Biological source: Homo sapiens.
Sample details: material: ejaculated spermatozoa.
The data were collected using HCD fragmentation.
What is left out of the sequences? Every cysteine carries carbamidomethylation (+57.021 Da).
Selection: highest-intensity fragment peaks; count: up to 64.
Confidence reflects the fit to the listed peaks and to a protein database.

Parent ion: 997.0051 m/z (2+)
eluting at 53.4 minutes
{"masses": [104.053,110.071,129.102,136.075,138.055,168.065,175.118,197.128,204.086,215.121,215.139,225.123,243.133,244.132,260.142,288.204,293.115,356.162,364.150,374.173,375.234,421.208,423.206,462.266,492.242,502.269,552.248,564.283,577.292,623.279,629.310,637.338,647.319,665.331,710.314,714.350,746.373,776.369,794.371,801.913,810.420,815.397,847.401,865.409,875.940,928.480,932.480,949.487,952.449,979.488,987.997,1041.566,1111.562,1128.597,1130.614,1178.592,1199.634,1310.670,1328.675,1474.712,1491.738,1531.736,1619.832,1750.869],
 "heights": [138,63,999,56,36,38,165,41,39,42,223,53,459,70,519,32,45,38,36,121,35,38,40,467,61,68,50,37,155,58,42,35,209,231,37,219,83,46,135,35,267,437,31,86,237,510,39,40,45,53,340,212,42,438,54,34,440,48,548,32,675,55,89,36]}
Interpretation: EIMKYEASILTHDSSIR, firm, 99%
Modified residues: none | Molecular formula: C86H141N23O29S | Calculated monoisotopic mass: 1991.9986 Da | Precursor mass error: -1.5 ppm | Intensity explained: 84% | Backbone bonds with an ion: 16 of 16 | From protein: Fibrinogen gamma chain (FGG, P02679) | Organism: Homo sapiens
Peak assignments: 175.118 (y1), 288.204 (y2), 375.234 (y3), 462.266 (y4), 577.292 (y5), 714.350 (y6), 815.397 (y7), 928.480 (y8), 1041.566 (y9), 1128.597 (y10), 1199.634 (y11), 1328.675 (y12), 1491.738 (y13), 746.373 (y13++), 1619.832 (y14), 810.420 (y14++), 1750.869 (y15), 875.940 (y15++), 932.480 (y16++), 243.133 (b2), 374.173 (b3), 502.269 (b4), 665.331 (b5), 794.371 (b6), 865.409 (b7), 952.449 (b8), 1531.736 (b13), 1111.562 (y10-NH3), 1310.670 (y12-H2O), 1474.712 (y13-NH3), 801.913 (y14-NH3++), 225.123 (b2-H2O), 356.162 (b3-H2O), 647.319 (b5-H2O), 776.369 (b6-H2O), 847.401 (b7-H2O), 215.139 (a2), 637.338 (a5), 987.997 (parent-H2O++), 260.142 (MK internal), 293.115 (YE internal), 364.150 (YEA internal), 421.208 (KYE internal), 423.206 (MKY internal), 492.242 (KYEA internal), 552.248 (MKYE internal), 104.053 (imm M), 110.071 (imm H), 136.075 (imm Y)